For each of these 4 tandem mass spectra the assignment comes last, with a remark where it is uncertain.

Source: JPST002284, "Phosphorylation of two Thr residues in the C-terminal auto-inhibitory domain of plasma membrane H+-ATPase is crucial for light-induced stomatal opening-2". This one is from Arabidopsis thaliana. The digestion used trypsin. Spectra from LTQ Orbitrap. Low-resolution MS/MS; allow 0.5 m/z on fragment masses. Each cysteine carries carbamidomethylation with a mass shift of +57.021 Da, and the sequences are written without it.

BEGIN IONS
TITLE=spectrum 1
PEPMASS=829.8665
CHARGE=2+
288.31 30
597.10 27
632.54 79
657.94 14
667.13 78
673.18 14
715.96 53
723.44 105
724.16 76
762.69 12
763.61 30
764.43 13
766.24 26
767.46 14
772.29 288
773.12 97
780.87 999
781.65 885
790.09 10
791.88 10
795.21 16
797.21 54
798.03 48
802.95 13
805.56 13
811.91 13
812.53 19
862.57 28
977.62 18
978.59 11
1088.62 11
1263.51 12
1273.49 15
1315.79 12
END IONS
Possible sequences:
#1 DLS(ph)ASQDSTKEELR	95%
Mass error: -0.7 ppm
Interpreted peaks: y2 288.31 | y7 862.57 | y10++ 597.10 | y11++ 632.54 | y12++ 715.96 | y13++ 772.29 | b7 797.21 | y12-H3PO4++ 667.13 | y13-H3PO4++ 723.44 | y13-H2O++ 763.61 | p-H3PO4++ 780.87

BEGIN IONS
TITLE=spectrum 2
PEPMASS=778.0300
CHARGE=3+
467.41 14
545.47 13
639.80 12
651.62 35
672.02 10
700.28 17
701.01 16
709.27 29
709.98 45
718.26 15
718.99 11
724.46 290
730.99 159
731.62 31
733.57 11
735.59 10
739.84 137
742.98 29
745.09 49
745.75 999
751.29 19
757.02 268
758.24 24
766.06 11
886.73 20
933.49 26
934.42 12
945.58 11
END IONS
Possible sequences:
#1 (ac)-M(ox)ELESTS(ph)NGRRPPPPAEIGR	45%
#2 (ac)-M(ox)ELES(ph)TSNGRRPPPPAEIGR	30%
#3 (ac)-M(ox)ELEST(ph)SNGRRPPPPAEIGR	10%
Localization is not certain.
Interpreted peaks, assuming the first: y9 933.49 | b11-H3PO4++ 651.62 | b12-H2O++ or y7 739.84 | p-H3PO4+++ 745.75 | y9 isotope 934.42

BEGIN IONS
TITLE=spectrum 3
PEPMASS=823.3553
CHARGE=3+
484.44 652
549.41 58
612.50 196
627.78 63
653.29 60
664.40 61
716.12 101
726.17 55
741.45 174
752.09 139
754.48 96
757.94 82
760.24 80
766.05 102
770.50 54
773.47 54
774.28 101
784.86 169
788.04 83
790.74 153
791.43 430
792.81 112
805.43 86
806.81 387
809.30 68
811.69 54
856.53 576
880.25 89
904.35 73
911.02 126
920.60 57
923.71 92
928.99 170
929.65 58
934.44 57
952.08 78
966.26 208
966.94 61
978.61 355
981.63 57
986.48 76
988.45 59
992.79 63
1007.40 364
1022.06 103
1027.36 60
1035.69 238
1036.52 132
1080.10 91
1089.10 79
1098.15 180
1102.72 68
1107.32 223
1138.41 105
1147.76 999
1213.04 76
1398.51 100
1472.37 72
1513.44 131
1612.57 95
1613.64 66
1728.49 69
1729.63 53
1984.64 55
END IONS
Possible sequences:
#1 LAAPSS(ph)PFDDDSDDVDEQPLVR	70%
#2 LAAPS(ph)SPFDDDSDDVDEQPLVR	15%
Localization is not certain.
Interpreted peaks, assuming the first: y4 484.44 | y5 612.50 | y6 741.45 | y7 856.53 | y13++ 752.09 | y14++ 809.30 | y19++ 1107.32 | b13 1398.51 | b14 1513.44 | b15 1612.57 | b15++ 806.81 | b17++ 928.99 | b18 1984.64 | b21++ 1147.76 | y11-H2O++ 627.78 | b17-H3PO4++ 880.25 | b20-H2O++ 1089.10 | b21-H2O++ 1138.41 | b9 or y17-H3PO4++ 966.26 | b20++ or y19-H2O++ 1098.15 | p-H3PO4+++ 790.74 | b15 isotope 1613.64

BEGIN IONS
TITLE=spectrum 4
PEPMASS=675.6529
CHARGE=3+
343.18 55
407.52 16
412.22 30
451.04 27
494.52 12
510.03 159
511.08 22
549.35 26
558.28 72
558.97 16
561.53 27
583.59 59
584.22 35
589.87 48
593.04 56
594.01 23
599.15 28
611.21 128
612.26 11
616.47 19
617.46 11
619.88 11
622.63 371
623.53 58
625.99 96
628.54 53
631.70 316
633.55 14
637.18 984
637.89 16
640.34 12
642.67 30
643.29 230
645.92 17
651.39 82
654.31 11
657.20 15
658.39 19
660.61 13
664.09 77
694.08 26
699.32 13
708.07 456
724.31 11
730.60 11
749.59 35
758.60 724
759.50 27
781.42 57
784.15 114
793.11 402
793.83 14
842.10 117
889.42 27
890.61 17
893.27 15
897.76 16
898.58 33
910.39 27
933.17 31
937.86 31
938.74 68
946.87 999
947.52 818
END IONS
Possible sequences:
#1 HQPLHSLSSQEGLTS(ph)PIN	99%
Mass error: +0.2 ppm
Interpreted peaks: y3 343.18 | y4 510.03 | y5 611.21 | y7 781.42 | y8 910.39 | b10++ 558.28 | b11++ 622.63 | b12++ 651.39 | b13++ 708.07 | b14++ 758.60 | b15++ 842.10 | b17++ 946.87 | b17+++ 631.70 | y4-H3PO4 412.22 | b15-H3PO4++ 793.11 | p-H3PO4+++ 643.29 | y4 isotope 511.08 | y5 isotope 612.26